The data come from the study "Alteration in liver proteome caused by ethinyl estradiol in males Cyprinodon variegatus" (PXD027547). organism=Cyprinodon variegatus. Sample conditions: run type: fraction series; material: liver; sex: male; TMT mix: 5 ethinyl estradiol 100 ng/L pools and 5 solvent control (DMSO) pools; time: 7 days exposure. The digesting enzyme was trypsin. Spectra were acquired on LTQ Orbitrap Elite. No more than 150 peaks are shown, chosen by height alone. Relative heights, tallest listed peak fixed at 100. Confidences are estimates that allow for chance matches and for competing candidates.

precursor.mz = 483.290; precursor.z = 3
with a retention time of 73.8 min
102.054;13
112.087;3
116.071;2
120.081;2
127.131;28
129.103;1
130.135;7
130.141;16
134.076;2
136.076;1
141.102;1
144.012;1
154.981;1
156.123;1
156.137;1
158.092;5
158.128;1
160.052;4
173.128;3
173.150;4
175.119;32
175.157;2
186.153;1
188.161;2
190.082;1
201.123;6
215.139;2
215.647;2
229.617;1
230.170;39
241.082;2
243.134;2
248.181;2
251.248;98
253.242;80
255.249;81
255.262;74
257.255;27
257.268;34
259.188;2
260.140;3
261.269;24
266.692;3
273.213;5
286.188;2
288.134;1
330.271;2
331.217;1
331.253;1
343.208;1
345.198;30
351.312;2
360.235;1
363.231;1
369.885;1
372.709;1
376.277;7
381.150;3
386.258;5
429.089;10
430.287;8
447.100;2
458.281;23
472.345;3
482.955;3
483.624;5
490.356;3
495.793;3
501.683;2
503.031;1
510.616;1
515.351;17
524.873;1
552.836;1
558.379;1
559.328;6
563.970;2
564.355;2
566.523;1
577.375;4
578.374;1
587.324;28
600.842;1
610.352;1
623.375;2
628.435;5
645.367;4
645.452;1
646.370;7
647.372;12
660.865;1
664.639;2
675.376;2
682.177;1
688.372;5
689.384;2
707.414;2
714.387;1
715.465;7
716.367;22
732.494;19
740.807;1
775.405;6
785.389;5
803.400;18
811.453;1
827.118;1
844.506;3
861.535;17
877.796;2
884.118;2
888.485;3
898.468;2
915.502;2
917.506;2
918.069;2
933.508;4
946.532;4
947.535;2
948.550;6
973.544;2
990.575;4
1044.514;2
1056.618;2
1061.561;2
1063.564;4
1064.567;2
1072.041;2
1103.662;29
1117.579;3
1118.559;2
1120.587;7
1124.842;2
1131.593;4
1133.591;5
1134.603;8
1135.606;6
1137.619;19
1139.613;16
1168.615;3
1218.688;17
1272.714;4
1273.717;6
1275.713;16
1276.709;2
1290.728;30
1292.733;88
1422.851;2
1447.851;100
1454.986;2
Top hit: [TMT6plex]-DIEESIK[TMT6plex]R, 99%
PTMs: a TMT 6/10/11-plex tag on the N-terminus and a TMT 6/10/11-plex tag on K7; Elemental formula: C57[13C]8H112N14[15N]2O20; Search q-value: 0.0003; Residues whose order the peaks leave open: none
Marked peaks:
precursor	1447.85
whole tag	230.17
y1	175.12
b1	345.20
y7	1103.66
b3	587.32
reporter ion	127.13
b2	458.28
b4	716.37
y4	732.49
b5	803.40
y2-NH3	515.35
y5	861.54
reporter ion	130.14
imm(E)	102.05
a2	430.29
reporter ion	130.14
y4-NH3	715.47
a5	775.41
a3	559.33
y3-NH3	628.44
y1-NH3	158.09
b5-H2O	785.39
a4	688.37
y6	990.58
y2(2+)	266.69
y5-NH3	844.51
y6(2+)	495.79
imm(R-NH3)	112.09
b6-H2O	898.47
y6-NH3	973.54
int. SIK[TMT6plex]	558.38